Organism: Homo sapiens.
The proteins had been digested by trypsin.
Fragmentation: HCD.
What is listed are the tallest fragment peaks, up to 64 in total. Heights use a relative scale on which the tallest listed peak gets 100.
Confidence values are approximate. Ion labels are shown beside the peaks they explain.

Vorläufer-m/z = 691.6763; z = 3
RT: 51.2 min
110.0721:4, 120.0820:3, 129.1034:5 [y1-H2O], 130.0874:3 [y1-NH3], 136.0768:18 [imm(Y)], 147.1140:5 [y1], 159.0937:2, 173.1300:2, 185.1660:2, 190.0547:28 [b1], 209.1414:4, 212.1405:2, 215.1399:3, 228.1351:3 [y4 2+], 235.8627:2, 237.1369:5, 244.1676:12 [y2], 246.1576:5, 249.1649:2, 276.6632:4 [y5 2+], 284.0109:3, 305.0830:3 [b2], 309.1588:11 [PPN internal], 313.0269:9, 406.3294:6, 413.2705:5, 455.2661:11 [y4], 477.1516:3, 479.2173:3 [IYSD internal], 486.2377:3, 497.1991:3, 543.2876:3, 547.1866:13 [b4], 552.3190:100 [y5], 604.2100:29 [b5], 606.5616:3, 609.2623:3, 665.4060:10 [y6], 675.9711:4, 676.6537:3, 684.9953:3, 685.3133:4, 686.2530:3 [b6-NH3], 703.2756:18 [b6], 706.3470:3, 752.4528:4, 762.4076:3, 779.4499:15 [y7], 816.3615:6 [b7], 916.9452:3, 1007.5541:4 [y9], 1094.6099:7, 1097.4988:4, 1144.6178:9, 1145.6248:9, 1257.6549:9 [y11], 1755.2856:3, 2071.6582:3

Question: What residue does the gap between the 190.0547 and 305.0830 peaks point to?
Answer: A difference of 115.0283 is observed; it matches aspartate (D), residue mass 115.0269.

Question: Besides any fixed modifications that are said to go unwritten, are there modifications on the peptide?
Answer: Yes: acetylation on the N-terminus and oxidation on M1.

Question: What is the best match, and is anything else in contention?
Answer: [Acetyl]-M[Oxidation]DNQGVIYSDLNLPPNPK (99%)

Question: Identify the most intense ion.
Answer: Peak at m/z 552.3190, assigned y5: the last 5 residues (PPNPK), charge 1+.

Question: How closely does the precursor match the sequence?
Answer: The computed m/z is 691.6701; the error is therefore +9.0 ppm.